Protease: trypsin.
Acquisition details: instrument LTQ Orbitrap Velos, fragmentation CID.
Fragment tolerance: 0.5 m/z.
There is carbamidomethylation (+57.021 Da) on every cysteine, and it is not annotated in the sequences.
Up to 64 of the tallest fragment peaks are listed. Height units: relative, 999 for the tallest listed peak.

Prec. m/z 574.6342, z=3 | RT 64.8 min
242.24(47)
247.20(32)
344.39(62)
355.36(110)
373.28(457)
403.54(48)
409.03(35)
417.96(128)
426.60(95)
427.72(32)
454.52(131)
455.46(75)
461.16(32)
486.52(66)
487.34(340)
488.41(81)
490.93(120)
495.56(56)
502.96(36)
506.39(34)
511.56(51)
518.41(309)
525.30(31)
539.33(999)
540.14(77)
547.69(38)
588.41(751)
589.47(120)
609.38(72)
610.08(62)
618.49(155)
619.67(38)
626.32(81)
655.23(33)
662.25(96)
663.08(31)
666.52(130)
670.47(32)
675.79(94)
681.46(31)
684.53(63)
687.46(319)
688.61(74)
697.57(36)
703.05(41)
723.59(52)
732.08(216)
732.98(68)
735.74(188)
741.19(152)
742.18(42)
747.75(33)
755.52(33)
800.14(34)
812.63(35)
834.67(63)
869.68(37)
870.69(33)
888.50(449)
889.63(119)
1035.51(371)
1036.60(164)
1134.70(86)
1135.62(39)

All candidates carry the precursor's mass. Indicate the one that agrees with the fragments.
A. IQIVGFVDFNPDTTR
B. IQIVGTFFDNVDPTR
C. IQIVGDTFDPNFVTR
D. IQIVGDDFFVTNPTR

Best fit: D

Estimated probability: 99%
Peak annotations: 588.41 [y5], 373.28 [y3], 888.50 [b8], 1035.51 [b9], 487.34 [y4], 687.46 [y6], 518.41 [b9 2+], 732.08 [y13-H2O 2+], 1036.60 [b9 iso1], 618.49 [b11 2+], 741.19 [y13 2+], 454.52 [b4], 666.52 [b12-H2O 2+], 417.96 [y7 2+], 589.47 [y5 iso1], 889.63 [b8 iso1], 355.36 [b3], 1134.70 [b10], 488.41 [y4 iso1], 688.61 [y6 iso1], 684.53 [y12 2+], 344.39 [y6 2+], 242.24 [b2], 1135.62 [b10 iso1], 670.47 [y6-NH3]